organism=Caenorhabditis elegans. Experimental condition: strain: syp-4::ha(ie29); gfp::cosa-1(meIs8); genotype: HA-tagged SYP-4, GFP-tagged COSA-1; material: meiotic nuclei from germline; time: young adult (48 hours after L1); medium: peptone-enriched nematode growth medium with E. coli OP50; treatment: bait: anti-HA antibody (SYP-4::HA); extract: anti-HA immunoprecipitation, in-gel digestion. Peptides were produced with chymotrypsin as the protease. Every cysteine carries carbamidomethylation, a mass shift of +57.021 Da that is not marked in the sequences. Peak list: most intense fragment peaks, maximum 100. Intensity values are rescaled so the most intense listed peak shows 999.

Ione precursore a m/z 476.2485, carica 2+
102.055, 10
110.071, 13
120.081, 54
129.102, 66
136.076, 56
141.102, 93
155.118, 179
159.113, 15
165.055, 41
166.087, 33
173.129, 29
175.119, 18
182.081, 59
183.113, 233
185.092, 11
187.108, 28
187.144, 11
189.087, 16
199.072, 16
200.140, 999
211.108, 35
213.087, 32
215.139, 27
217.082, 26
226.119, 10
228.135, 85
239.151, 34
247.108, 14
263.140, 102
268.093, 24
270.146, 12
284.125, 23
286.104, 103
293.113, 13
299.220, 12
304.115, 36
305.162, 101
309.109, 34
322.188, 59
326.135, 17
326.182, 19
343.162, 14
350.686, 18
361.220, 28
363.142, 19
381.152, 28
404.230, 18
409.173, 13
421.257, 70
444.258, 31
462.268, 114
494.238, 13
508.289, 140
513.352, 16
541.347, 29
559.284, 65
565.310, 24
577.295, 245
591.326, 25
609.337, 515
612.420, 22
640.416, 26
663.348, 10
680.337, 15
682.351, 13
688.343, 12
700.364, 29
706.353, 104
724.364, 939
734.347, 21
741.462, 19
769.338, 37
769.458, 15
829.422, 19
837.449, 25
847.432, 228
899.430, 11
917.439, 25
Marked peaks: 166.087 = y1, 322.188 = y2, 421.257 = y3, 508.289 = y4, 609.337 = y5, 724.364 = y6, 837.449 = y7, 228.135 = b2, 343.162 = b3, 305.162 = y2-NH3, 404.230 = y3-NH3, 591.326 = y5-H2O, 706.353 = y6-H2O, 211.108 = b2-NH3, 326.135 = b3-NH3, 200.140 = a2, 159.113 = internal-SV-CO, 187.108 = internal-SV, 189.087 = internal-TS, 199.072 = internal-DT-H2O, 217.082 = internal-DT, 286.104 = internal-DTS-H2O, 304.115 = internal-DTS, 444.258 = internal-TSVR, 120.081 = imm. F
Top hit: NIDTSVRF (confident, 99%)
Modified residues: none
Chemical formula: C41H66N12O14
Share of listed intensity explained: 60%
Cleavages seen: 7 of 7
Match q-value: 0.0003
Order taken from the database: none